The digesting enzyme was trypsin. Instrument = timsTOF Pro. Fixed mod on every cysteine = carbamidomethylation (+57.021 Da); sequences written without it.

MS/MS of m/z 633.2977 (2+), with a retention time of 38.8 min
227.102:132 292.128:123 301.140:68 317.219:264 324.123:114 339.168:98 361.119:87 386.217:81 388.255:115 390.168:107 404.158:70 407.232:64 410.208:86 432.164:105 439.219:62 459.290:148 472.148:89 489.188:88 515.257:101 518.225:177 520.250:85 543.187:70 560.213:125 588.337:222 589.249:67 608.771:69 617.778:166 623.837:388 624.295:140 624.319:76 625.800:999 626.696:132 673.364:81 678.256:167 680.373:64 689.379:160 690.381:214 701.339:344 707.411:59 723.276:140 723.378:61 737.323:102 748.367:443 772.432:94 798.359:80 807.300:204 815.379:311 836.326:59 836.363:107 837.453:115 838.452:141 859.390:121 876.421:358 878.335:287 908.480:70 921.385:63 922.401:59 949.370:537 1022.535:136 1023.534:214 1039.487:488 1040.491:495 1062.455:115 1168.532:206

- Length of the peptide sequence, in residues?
  Peptide length = 11 residues.

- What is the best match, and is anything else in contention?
  PEYQCEAAIGK
Probability: 0.99
Close rivals: none found

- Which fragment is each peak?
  [(227.102, "b2"), (317.219, "y3"), (361.119, "int(CEA)"), (388.255, "y4"), (390.168, "b3"), (459.290, "y5"), (518.225, "b4"), (520.250, "y9++"), (588.337, "y6"), (624.295, "precursor-H2O++"), (678.256, "b5"), (748.367, "y7"), (807.300, "b6"), (859.390, "y8-NH3"), (876.421, "y8"), (878.335, "b7"), (949.370, "b8"), (1039.487, "y9"), (1040.491, "y9 isotope"), (1062.455, "b9"), (1168.532, "y10")]

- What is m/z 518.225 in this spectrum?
  m/z 518.225 corresponds to b4, i.e. the first 4 residues (PEYQ), charge 1+.

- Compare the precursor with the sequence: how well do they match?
  m/z calculated: 633.2952. Resulting error: +4.0 ppm.

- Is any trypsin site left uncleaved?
  It has none.

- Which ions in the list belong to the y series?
  y3, y4, y5, y6, y7, y8, y9 and y10.